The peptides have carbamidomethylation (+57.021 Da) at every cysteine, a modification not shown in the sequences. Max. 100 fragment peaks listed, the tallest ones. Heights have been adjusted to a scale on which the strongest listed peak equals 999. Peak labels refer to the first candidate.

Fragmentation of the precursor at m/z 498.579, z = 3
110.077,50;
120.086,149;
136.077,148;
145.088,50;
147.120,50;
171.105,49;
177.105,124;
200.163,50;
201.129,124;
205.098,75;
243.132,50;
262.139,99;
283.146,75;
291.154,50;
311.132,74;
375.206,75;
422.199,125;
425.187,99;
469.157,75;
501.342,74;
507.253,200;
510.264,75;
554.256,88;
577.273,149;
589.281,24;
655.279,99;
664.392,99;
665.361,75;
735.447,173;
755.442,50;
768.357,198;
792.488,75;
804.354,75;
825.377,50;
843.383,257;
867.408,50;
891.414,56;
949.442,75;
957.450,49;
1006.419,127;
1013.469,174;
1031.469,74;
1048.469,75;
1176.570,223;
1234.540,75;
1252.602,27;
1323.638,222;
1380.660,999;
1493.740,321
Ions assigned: y2 (262.139), y5 (577.273), y7 (843.383), y7++ (422.199), y9++ (507.253), y10 (1176.570), y11 (1323.638), y12 (1380.660), y7-H2O (825.377), precursor (1493.740), internal GF-CO (177.105), internal GF (205.098), internal GFYG (425.187), immonium Y (136.077)
Assignment: LGFYGLHESDLDK
Probability: 99%
Modified residues: none
Elemental formula: C68H100N16O22
Monoisotopic mass: 1492.7198 Da
Explained intensity: 52%
Precursor neutral mass: 1492.715 Da
Order taken from the database: G5-L6, H7-E8, S9-L11, D12-K13

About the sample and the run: For digestion, trypsin was used.